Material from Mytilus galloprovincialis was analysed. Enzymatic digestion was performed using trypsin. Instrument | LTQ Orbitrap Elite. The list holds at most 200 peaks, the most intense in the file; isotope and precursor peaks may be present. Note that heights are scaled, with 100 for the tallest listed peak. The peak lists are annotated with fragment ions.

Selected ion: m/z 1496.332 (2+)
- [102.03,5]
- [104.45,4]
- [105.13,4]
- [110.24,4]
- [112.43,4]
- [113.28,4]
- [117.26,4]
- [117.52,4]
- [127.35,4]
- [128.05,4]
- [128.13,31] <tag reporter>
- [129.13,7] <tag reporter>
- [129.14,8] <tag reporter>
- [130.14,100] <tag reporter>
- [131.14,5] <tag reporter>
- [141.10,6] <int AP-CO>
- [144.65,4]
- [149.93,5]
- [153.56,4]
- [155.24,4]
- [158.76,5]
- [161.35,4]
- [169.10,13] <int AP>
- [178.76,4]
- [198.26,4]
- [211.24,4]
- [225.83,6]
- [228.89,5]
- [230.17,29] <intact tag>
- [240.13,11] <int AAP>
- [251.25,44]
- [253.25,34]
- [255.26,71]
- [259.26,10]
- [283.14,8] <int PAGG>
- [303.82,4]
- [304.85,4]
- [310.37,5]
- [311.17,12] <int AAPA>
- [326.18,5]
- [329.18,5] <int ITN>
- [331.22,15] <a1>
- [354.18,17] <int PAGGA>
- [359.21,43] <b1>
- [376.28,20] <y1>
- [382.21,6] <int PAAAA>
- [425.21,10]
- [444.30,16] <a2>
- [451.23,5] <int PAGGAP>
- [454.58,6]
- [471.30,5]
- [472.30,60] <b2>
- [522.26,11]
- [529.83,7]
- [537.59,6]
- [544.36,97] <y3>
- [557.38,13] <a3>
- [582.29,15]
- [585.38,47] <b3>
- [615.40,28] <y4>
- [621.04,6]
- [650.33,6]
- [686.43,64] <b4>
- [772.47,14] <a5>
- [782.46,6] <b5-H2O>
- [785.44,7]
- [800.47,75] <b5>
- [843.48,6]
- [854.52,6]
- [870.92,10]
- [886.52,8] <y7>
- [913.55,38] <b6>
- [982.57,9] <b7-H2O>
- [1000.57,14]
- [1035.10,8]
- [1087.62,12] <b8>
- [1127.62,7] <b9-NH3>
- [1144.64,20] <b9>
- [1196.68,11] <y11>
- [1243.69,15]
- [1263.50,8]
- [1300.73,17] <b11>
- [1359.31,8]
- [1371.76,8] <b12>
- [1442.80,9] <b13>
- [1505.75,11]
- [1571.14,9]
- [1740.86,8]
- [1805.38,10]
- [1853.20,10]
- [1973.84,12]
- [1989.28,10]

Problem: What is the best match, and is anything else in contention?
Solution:
- [+229.1629]-ELITNISSGVGAAPAGGAPAAAAEAAPAK[+229.1629] | 0.99